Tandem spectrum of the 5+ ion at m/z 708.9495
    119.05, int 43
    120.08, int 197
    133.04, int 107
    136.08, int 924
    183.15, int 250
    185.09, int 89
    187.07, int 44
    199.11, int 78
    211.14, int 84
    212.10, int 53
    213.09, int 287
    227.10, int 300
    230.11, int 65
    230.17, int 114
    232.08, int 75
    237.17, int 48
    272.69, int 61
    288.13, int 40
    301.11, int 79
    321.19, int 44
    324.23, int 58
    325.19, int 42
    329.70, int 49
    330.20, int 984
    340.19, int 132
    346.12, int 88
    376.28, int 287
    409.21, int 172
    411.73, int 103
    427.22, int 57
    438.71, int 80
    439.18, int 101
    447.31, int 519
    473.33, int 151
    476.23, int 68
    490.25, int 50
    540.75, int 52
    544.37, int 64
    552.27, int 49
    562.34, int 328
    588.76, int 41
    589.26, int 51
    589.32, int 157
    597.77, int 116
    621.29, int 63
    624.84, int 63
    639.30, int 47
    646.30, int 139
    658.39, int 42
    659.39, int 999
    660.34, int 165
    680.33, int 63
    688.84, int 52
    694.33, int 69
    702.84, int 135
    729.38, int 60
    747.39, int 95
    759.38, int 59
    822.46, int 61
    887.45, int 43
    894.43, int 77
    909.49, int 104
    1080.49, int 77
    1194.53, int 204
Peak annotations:
ion	m/z
Imm-F	120.08
Imm-C(cam)	133.04
Imm-Y	136.08
PI-CO internal	183.15
PD-CO internal	185.09
GE internal	187.07
PE-CO internal	199.11
PI internal	211.14
NP internal	212.10
PD internal	213.09
PE internal	227.10
cleaved tag	230.17
AC(cam) internal	232.08
GEN internal	301.11
y4-H2O++	321.19
PII internal	324.23
NPI internal	325.19
y4++	330.20
PEI internal	340.19
C(cam)AN internal	346.12
y1	376.28
y5++	411.73
PEIS internal	427.22
PDPE internal	439.18
y2	447.31
b2	490.25
PDPEI internal	552.27
y3	562.34
b3	589.32
y9++	624.84
PDPEIS internal	639.30
y4	659.39
b5-H2O	729.38
b5	747.39
y5	822.46
b7-CH4SO	887.45
b6	894.43
y6	909.49
b8	1080.49
b9	1194.53
Match: (tmt)-EMVASM(ox)GENPIIFAC(cam)ANPDPEISYPDAK(tmt)
Confidence in the match: 0.90
Error: +2.3 ppm
Intensity explained: 80%
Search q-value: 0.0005
Measured neutral mass: 3539.711 Da

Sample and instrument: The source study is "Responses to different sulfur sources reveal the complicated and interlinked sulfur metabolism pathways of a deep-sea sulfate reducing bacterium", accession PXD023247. The material is from Oceanidesulfovibrio marinus. enzyme=trypsin. The spectra come from Q Exactive Plus, and fragmentation was by HCD.